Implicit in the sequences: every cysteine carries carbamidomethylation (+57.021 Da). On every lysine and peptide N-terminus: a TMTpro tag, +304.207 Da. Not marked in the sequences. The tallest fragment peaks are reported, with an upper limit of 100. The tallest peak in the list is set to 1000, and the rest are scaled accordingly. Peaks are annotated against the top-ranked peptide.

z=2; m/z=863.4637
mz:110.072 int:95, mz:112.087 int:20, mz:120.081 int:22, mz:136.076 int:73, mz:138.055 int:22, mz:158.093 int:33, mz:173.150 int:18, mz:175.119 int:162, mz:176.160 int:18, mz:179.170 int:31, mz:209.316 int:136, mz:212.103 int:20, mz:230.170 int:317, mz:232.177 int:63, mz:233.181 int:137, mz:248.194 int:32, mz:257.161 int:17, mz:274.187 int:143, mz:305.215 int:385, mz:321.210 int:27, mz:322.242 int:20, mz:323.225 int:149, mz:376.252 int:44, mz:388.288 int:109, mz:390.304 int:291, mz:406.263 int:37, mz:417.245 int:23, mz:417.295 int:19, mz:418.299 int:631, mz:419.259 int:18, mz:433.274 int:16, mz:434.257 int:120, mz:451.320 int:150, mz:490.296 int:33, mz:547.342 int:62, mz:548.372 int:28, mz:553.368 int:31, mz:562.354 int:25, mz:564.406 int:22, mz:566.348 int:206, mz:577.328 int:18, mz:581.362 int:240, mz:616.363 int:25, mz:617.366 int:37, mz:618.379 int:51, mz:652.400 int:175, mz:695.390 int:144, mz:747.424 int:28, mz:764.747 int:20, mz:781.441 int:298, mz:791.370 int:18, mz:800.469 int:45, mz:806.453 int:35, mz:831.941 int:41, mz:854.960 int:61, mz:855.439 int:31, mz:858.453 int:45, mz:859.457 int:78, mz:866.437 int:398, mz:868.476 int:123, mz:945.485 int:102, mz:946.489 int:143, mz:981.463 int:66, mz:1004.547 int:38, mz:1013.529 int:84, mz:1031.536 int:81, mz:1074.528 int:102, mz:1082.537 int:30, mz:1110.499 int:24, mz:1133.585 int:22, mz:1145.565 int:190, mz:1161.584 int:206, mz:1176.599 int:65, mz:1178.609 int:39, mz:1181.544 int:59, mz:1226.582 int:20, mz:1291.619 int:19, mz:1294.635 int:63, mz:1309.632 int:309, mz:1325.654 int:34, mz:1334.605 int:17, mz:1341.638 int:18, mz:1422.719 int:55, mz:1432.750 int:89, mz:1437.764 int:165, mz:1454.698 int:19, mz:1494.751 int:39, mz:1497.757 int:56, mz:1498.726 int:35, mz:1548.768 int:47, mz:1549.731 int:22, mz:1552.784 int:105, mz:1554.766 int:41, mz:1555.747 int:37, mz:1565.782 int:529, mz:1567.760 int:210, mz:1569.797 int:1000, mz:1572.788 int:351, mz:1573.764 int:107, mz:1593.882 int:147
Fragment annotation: 566.35 (y2 +KD) | 695.39 (y3 +E) | 858.45 (y4 +Y) | 945.49 (y5 +S) | 1074.53 (y6 +E) | 1145.57 (y7 +A) | 418.30 (b1 +I) | 581.36 (b2 +Y) | 652.40 (b3 +A) | 781.44 (b4 +E) | 868.48 (b5 +S) | 1031.54 (b6 +Y) | 1013.53 (b6-H2O) | 390.30 (a1) | 553.37 (a2) | 136.08 (immonium Y) | 305.22 (intact tag)
Suggested sequence: IYAESYEKD
Conf.: secure, 99%
Alternative assignments: none close
Modifications: only the fixed ones
Elemental formula: C66[13C]14H122N12[15N]4O25
Calculated mass: 1724.9118 Da
Bond coverage: 7 of 8
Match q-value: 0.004
Measured neutral mass: 1724.913 Da

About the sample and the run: The analysed material came from Python bivittatus. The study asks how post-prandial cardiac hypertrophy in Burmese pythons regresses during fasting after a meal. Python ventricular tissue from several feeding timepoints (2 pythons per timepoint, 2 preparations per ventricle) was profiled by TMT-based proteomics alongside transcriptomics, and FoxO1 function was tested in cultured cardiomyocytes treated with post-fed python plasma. Recorded for this sample: material: heart ventricle tissue; mixed: pooled feeding timepoints (TMT multiplex). Proteins were digested with trypsin. Instrument = Q Exactive HF-X. The software merged each recognised isotope cluster into one peak at charge 1.